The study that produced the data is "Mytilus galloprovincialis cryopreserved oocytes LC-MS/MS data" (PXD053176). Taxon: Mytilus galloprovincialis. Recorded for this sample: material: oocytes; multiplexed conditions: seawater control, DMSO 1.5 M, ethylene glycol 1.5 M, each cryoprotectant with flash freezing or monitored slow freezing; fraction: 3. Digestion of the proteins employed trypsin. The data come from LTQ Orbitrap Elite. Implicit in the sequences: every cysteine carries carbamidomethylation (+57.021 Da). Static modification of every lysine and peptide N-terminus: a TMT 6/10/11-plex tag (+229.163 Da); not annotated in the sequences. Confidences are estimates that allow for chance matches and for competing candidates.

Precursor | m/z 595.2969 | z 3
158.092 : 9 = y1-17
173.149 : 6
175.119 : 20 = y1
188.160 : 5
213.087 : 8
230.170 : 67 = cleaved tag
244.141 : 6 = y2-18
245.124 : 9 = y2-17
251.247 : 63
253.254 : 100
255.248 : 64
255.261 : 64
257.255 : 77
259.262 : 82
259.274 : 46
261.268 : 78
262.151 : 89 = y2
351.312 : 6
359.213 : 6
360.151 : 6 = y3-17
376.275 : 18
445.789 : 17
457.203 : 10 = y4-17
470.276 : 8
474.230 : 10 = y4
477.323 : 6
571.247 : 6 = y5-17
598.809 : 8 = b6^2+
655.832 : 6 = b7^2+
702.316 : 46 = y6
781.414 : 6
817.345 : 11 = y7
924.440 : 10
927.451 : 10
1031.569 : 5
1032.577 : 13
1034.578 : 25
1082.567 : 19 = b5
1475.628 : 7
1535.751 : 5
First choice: KCGYN(deam)NNPDSR
How sure: 99%
Runners-up: -
Formula: C68[13C]8H120N20[15N]2O25S; Error: -2.0 ppm; Matched intensity: 31%; Bond coverage: 6 of 10; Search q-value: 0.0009